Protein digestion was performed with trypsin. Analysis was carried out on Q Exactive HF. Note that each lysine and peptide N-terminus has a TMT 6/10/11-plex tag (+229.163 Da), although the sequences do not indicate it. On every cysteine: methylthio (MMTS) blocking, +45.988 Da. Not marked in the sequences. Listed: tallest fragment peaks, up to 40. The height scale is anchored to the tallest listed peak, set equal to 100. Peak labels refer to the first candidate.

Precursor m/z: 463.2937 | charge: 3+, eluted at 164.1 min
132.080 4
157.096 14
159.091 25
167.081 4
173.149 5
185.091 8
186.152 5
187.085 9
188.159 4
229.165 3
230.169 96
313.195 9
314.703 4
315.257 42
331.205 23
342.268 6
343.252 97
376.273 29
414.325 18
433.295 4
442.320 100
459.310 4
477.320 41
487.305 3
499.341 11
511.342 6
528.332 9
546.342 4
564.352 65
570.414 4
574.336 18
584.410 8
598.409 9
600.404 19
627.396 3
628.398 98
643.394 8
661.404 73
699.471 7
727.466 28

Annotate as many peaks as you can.
y1 +K: 376.273
y2 +T: 477.320
y3 +S: 564.352
y4 +P: 661.404
y4++: 331.205
b1 +L: 343.252
b2 +V: 442.320
b3 +W: 628.398
b4 +V: 727.466
y2-H2O: 459.310
y3-H2O: 546.342
y4-H2O: 643.394
a1: 315.257
a2: 414.325
a3: 600.404
a4: 699.471
internal PS-CO: 157.096
internal PS-H2O: 167.081
internal PS: 185.091
immonium W: 159.091
tag ion: 230.169

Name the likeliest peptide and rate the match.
{"LVWVPSTK": 0.99}